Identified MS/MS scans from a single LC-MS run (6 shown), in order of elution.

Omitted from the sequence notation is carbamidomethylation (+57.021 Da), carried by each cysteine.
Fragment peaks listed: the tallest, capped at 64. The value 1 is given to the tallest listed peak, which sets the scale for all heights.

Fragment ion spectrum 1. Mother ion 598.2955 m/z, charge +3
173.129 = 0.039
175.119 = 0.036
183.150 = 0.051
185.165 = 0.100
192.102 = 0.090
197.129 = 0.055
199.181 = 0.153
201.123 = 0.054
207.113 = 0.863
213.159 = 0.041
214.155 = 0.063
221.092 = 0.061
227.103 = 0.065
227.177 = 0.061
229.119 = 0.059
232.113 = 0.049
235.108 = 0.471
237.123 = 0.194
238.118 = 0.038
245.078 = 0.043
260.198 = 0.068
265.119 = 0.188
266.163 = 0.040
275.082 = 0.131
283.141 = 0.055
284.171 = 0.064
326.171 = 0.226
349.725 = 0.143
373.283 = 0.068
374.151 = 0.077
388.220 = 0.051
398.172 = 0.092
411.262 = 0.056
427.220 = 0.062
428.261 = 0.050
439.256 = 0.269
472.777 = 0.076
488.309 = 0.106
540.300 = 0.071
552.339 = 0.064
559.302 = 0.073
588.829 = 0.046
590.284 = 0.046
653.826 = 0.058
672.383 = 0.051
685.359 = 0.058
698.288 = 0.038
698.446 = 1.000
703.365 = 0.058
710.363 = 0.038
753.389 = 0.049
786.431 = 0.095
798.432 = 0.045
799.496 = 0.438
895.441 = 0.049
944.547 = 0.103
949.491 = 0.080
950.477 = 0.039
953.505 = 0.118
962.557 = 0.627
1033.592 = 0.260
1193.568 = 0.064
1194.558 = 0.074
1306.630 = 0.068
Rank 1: NCVILDEYNLFQHK - very likely, 90%
Precursor mass error: +1.8 ppm | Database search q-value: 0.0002 | Stretches of unproven order: N1-C2, D6-E7, F11-Q12, H13-K14
Labelled peaks:
173.129 = 0.039 ?
175.119 = 0.036 ?
183.150 = 0.051 ?
185.165 = 0.100 ?
192.102 = 0.090 ?
197.129 = 0.055 ?
199.181 = 0.153 ?
201.123 = 0.054 ?
207.113 = 0.863 ?
213.159 = 0.041 ?
214.155 = 0.063 ?
221.092 = 0.061 ?
227.103 = 0.065 ?
227.177 = 0.061 ?
229.119 = 0.059 ?
232.113 = 0.049 ?
235.108 = 0.471 ?
237.123 = 0.194 ?
238.118 = 0.038 ?
245.078 = 0.043 ?
260.198 = 0.068 ?
265.119 = 0.188 ?
266.163 = 0.040 y2-H2O
275.082 = 0.131 b2
283.141 = 0.055 ?
284.171 = 0.064 y2
326.171 = 0.226 ?
349.725 = 0.143 ?
373.283 = 0.068 ?
374.151 = 0.077 b3
388.220 = 0.051 ?
398.172 = 0.092 ?
411.262 = 0.056 ?
427.220 = 0.062 ?
428.261 = 0.050 ?
439.256 = 0.269 ?
472.777 = 0.076 ?
488.309 = 0.106 ?
540.300 = 0.071 ?
552.339 = 0.064 ?
559.302 = 0.073 y4
588.829 = 0.046 ?
590.284 = 0.046 ?
653.826 = 0.058 y10 2+
672.383 = 0.051 y5
685.359 = 0.058 ?
698.288 = 0.038 ?
698.446 = 1.000 ?
703.365 = 0.058 ?
710.363 = 0.038 y11 2+
753.389 = 0.049 ?
786.431 = 0.095 y6
798.432 = 0.045 ?
799.496 = 0.438 ?
895.441 = 0.049 ?
944.547 = 0.103 ?
949.491 = 0.080 y7
950.477 = 0.039 ?
953.505 = 0.118 ?
962.557 = 0.627 ?
1033.592 = 0.260 ?
1193.568 = 0.064 y9
1194.558 = 0.074 ?
1306.630 = 0.068 y10

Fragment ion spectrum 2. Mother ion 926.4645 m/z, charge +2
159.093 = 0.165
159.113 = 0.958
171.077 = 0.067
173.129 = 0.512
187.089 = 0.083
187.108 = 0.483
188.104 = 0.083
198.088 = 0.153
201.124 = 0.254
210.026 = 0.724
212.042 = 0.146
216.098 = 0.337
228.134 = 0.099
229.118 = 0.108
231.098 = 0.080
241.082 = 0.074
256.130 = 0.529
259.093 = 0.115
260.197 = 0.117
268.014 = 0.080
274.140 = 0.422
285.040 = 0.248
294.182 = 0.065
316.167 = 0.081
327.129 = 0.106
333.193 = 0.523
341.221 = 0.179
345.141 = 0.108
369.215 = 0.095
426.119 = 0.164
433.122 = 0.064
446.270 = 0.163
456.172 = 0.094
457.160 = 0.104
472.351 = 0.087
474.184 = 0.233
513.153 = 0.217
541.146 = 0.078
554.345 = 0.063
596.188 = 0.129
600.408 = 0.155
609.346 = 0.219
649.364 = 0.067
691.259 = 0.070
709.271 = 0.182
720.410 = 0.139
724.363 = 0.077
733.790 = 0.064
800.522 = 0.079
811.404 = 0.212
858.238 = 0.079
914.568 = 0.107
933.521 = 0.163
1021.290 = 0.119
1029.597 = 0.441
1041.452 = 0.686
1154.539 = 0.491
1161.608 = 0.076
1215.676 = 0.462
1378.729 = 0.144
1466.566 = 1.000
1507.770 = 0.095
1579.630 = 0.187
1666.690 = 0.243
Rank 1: NTEEYWNNTVQLVLK isolated at M+1 - very likely, 85%
Stretches of unproven order: N1-T2, Y5-N7, T9-V10, L12-V13, L14-K15
Labelled peaks:
159.093 = 0.165 imm W
159.113 = 0.958 ?
171.077 = 0.067 ?
173.129 = 0.512 ?
187.089 = 0.083 ?
187.108 = 0.483 ?
188.104 = 0.083 a2
198.088 = 0.153 b2-H2O
201.124 = 0.254 ?
210.026 = 0.724 ?
212.042 = 0.146 ?
216.098 = 0.337 b2
228.134 = 0.099 ?
229.118 = 0.108 ?
231.098 = 0.080 ?
241.082 = 0.074 ?
256.130 = 0.529 ?
259.093 = 0.115 ?
260.197 = 0.117 y2
268.014 = 0.080 ?
274.140 = 0.422 ?
285.040 = 0.248 ?
294.182 = 0.065 ?
316.167 = 0.081 ?
327.129 = 0.106 b3-H2O
333.193 = 0.523 ?
341.221 = 0.179 ?
345.141 = 0.108 b3
369.215 = 0.095 ?
426.119 = 0.164 ?
433.122 = 0.064 ?
446.270 = 0.163 ?
456.172 = 0.094 b4-H2O
457.160 = 0.104 b4-NH3
472.351 = 0.087 y4
474.184 = 0.233 b4
513.153 = 0.217 ?
541.146 = 0.078 ?
554.345 = 0.063 ?
596.188 = 0.129 ?
600.408 = 0.155 y5
609.346 = 0.219 ?
649.364 = 0.067 ?
691.259 = 0.070 ?
709.271 = 0.182 ?
720.410 = 0.139 ?
724.363 = 0.077 ?
733.790 = 0.064 ?
800.522 = 0.079 y7
811.404 = 0.212 ?
858.238 = 0.079 ?
914.568 = 0.107 y8
933.521 = 0.163 ?
1021.290 = 0.119 ?
1029.597 = 0.441 ?
1041.452 = 0.686 ?
1154.539 = 0.491 ?
1161.608 = 0.076 ?
1215.676 = 0.462 ?
1378.729 = 0.144 ?
1466.566 = 1.000 ?
1507.770 = 0.095 ?
1579.630 = 0.187 ?
1666.690 = 0.243 ?

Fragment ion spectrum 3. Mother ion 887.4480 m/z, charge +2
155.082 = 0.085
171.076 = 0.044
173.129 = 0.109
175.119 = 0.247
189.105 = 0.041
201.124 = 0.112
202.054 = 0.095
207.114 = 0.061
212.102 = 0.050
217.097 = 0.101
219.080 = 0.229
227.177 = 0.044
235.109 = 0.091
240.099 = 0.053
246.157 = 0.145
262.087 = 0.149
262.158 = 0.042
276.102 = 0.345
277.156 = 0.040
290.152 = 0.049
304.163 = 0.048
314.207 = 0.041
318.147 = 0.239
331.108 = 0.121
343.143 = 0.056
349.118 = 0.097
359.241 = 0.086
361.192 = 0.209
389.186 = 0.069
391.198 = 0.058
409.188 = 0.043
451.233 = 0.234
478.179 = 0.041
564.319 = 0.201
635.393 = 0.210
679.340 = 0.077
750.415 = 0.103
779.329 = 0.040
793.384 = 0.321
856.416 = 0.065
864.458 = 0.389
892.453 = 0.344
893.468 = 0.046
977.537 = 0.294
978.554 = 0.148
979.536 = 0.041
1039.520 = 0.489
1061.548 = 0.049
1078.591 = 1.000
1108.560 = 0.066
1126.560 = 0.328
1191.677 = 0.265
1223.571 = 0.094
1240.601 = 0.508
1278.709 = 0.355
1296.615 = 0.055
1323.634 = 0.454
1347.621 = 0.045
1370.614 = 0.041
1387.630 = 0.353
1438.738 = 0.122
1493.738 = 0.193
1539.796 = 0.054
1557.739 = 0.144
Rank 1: FSTCSITLNDYLIAR - near certain, 99%
Precursor mass error: +2.7 ppm | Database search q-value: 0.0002 | Stretches of unproven order: F1-S2, Y11-L12
Labelled peaks:
155.082 = 0.085 ?
171.076 = 0.044 ?
173.129 = 0.109 ?
175.119 = 0.247 y1
189.105 = 0.041 ?
201.124 = 0.112 ?
202.054 = 0.095 ?
207.114 = 0.061 a2
212.102 = 0.050 ?
217.097 = 0.101 b2-H2O
219.080 = 0.229 ?
227.177 = 0.044 ?
235.109 = 0.091 b2
240.099 = 0.053 ?
246.157 = 0.145 y2
262.087 = 0.149 ?
262.158 = 0.042 ?
276.102 = 0.345 ?
277.156 = 0.040 ?
290.152 = 0.049 ?
304.163 = 0.048 ?
314.207 = 0.041 ?
318.147 = 0.239 b3-H2O
331.108 = 0.121 internal STC-H2O
343.143 = 0.056 ?
349.118 = 0.097 internal STC
359.241 = 0.086 y3
361.192 = 0.209 ?
389.186 = 0.069 ?
391.198 = 0.058 ?
409.188 = 0.043 ?
451.233 = 0.234 ?
478.179 = 0.041 b4-H2O
564.319 = 0.201 ?
635.393 = 0.210 y5
679.340 = 0.077 ?
750.415 = 0.103 y6
779.329 = 0.040 ?
793.384 = 0.321 ?
856.416 = 0.065 ?
864.458 = 0.389 y7
892.453 = 0.344 ?
893.468 = 0.046 ?
977.537 = 0.294 y8
978.554 = 0.148 ?
979.536 = 0.041 ?
1039.520 = 0.489 ?
1061.548 = 0.049 ?
1078.591 = 1.000 y9
1108.560 = 0.066 ?
1126.560 = 0.328 ?
1191.677 = 0.265 y10
1223.571 = 0.094 ?
1240.601 = 0.508 ?
1278.709 = 0.355 y11
1296.615 = 0.055 ?
1323.634 = 0.454 ?
1347.621 = 0.045 ?
1370.614 = 0.041 ?
1387.630 = 0.353 ?
1438.738 = 0.122 y12
1493.738 = 0.193 ?
1539.796 = 0.054 y13
1557.739 = 0.144 ?

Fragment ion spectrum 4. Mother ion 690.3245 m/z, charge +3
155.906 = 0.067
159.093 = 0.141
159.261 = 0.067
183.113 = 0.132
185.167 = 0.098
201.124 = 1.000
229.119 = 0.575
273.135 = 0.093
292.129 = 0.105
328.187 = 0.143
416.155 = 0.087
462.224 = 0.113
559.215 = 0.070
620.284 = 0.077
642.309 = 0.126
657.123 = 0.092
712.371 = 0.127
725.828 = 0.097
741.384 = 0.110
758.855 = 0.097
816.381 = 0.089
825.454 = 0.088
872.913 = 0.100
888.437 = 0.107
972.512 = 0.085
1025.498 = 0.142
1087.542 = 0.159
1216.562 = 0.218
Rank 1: LDVYQMMYHFVSGYTSK - very likely, 90%
Precursor mass error: +4.0 ppm | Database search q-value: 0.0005 | Stretches of unproven order: L1-D2, Y4-Q5, M6-Y8, S12-K17
Labelled peaks:
155.906 = 0.067 ?
159.093 = 0.141 y3-H2O 2+
159.261 = 0.067 ?
183.113 = 0.132 ?
185.167 = 0.098 ?
201.124 = 1.000 a2
229.119 = 0.575 b2
273.135 = 0.093 ?
292.129 = 0.105 internal YQ
328.187 = 0.143 b3
416.155 = 0.087 ?
462.224 = 0.113 ?
559.215 = 0.070 ?
620.284 = 0.077 ?
642.309 = 0.126 y6
657.123 = 0.092 ?
712.371 = 0.127 ?
725.828 = 0.097 y12 2+
741.384 = 0.110 y7
758.855 = 0.097 ?
816.381 = 0.089 ?
825.454 = 0.088 ?
872.913 = 0.100 ?
888.437 = 0.107 y8
972.512 = 0.085 ?
1025.498 = 0.142 y9
1087.542 = 0.159 ?
1216.562 = 0.218 ?

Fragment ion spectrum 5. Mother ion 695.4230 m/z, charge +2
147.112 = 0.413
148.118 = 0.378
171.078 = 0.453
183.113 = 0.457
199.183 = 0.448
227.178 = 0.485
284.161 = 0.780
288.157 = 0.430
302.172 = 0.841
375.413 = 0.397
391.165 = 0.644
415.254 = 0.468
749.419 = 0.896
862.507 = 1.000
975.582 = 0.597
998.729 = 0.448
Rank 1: TSLLLLFNEIVK - very likely, 90%
Precursor mass error: +2.5 ppm | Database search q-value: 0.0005 | Stretches of unproven order: T1-L3, F7-V11
Labelled peaks:
147.112 = 0.413 y1
148.118 = 0.378 ?
171.078 = 0.453 b2-H2O
183.113 = 0.457 ?
199.183 = 0.448 ?
227.178 = 0.485 ?
284.161 = 0.780 b3-H2O
288.157 = 0.430 ?
302.172 = 0.841 b3
375.413 = 0.397 ?
391.165 = 0.644 ?
415.254 = 0.468 b4
749.419 = 0.896 y6
862.507 = 1.000 y7
975.582 = 0.597 y8
998.729 = 0.448 ?

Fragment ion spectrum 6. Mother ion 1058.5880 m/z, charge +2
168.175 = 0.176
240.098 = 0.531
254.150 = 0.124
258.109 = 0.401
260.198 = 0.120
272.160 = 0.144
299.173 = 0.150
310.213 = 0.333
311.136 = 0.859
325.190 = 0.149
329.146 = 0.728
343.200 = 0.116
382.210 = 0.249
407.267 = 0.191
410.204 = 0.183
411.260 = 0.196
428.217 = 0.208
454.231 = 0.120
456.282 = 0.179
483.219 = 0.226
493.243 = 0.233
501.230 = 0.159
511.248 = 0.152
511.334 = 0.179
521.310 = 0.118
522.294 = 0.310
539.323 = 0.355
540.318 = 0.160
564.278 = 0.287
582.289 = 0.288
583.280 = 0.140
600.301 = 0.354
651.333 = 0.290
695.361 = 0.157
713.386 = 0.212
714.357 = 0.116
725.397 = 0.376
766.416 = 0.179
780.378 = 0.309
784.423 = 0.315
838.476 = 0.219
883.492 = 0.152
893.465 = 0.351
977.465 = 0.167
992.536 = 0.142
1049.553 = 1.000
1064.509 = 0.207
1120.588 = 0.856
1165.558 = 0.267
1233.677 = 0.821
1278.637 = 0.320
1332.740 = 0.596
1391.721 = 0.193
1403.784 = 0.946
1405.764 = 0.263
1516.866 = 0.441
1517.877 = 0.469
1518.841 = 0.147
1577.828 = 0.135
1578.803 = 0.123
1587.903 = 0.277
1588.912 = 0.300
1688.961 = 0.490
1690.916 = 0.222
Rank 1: EQAVTAIAVIAGVIEEDFLK - near certain, 99%
Precursor mass error: +7.1 ppm | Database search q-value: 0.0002 | Stretches of unproven order: E1-Q2, L19-K20
Labelled peaks:
168.175 = 0.176 ?
240.098 = 0.531 b2-H2O
254.150 = 0.124 internal AVT-H2O
258.109 = 0.401 b2
260.198 = 0.120 y2
272.160 = 0.144 internal AVT
299.173 = 0.150 internal QAV
310.213 = 0.333 ?
311.136 = 0.859 b3-H2O
325.190 = 0.149 ?
329.146 = 0.728 b3
343.200 = 0.116 internal AVTA
382.210 = 0.249 ?
407.267 = 0.191 y3
410.204 = 0.183 b4-H2O
411.260 = 0.196 ?
428.217 = 0.208 b4
454.231 = 0.120 ?
456.282 = 0.179 ?
483.219 = 0.226 ?
493.243 = 0.233 ?
501.230 = 0.159 ?
511.248 = 0.152 b5-H2O
511.334 = 0.179 ?
521.310 = 0.118 ?
522.294 = 0.310 y4
539.323 = 0.355 ?
540.318 = 0.160 ?
564.278 = 0.287 ?
582.289 = 0.288 b6-H2O
583.280 = 0.140 b6-NH3
600.301 = 0.354 b6
651.333 = 0.290 y5
695.361 = 0.157 ?
713.386 = 0.212 b7
714.357 = 0.116 ?
725.397 = 0.376 ?
766.416 = 0.179 b8-H2O
780.378 = 0.309 y6
784.423 = 0.315 b8
838.476 = 0.219 ?
883.492 = 0.152 b9
893.465 = 0.351 y7
977.465 = 0.167 ?
992.536 = 0.142 y8
1049.553 = 1.000 y9
1064.509 = 0.207 ?
1120.588 = 0.856 y10
1165.558 = 0.267 ?
1233.677 = 0.821 y11
1278.637 = 0.320 ?
1332.740 = 0.596 y12
1391.721 = 0.193 ?
1403.784 = 0.946 y13
1405.764 = 0.263 ?
1516.866 = 0.441 y14
1517.877 = 0.469 y14 13C
1518.841 = 0.147 ?
1577.828 = 0.135 ?
1578.803 = 0.123 ?
1587.903 = 0.277 y15
1588.912 = 0.300 y15 13C
1688.961 = 0.490 y16
1690.916 = 0.222 ?

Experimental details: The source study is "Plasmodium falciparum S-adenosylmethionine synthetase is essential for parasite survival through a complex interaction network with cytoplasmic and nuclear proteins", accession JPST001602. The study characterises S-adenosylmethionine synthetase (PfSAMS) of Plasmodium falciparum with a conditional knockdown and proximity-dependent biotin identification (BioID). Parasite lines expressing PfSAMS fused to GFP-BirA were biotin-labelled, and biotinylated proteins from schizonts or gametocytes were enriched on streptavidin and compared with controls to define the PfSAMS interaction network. The sample: organism: Plasmodium falciparum; strain: NF54; extract: streptavidin pull-down of biotinylated proteins; method: nanoLC-MS/MS Orbitrap Exploris 480 DDA positive mode. The proteins were cleaved with trypsin. Tandem mass spectra were obtained by HCD.